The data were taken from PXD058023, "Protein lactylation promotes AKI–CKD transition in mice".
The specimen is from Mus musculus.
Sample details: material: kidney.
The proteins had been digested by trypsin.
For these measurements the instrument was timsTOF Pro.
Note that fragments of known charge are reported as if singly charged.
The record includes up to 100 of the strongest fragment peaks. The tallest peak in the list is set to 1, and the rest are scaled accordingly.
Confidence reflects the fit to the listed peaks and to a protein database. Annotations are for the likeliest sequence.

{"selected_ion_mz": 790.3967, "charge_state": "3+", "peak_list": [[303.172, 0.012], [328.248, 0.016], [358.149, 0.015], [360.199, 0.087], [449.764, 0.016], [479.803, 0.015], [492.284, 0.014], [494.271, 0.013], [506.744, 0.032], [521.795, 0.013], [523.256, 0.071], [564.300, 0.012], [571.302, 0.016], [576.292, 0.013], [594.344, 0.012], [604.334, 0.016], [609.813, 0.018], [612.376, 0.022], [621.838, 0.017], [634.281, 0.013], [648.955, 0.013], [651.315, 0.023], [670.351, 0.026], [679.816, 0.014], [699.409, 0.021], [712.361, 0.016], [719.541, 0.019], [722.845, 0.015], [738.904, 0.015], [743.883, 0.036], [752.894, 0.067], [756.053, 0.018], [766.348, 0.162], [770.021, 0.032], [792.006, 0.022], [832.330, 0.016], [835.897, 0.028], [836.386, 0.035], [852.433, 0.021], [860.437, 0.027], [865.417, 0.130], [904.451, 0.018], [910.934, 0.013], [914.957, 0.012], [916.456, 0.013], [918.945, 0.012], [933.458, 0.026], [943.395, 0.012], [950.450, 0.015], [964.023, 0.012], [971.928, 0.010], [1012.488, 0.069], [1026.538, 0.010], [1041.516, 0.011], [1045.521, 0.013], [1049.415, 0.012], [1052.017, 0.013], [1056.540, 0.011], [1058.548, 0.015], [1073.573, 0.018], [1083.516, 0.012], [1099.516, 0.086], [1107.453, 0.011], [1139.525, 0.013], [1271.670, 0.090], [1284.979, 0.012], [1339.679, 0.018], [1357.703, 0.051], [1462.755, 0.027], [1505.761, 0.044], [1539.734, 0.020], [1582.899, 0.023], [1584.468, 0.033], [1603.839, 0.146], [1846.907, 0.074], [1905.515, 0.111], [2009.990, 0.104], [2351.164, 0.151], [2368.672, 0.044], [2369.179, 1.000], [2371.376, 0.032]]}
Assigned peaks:
y2 +QR	303.172
y3 +G	360.199
y4 +Y	523.256
y5 +Q	651.315
y6 +D	766.348
y7 +V	865.417
y8 +F	1012.488
y8²⁺	506.744
y9 +S	1099.516
y11²⁺ +MK(hib)	722.845
y13²⁺ +PE	835.897
b6	612.376
b7 +S	699.409
b10 +PEM	1056.540
b12 +K(hib)S	1357.703
b13²⁺ +F	752.894
b14 +V	1603.839
b16 +DQ	1846.907
b17 +Y	2009.990
b12-H2O	1339.679
b12-H2O²⁺	670.351
b13-H2O²⁺	743.883
b16-H2O²⁺	914.957
prec	2369.179
Proposed peptide: KAGLELSPEMK(hib)SFVDQYGQR, very likely, 90%
Theoretical neutral mass: 2368.1733 Da
Error: -2.1 ppm
Measured neutral mass: 2368.168 Da
Residues whose order the peaks leave open: K1-L6, P8-E9, Q19-R20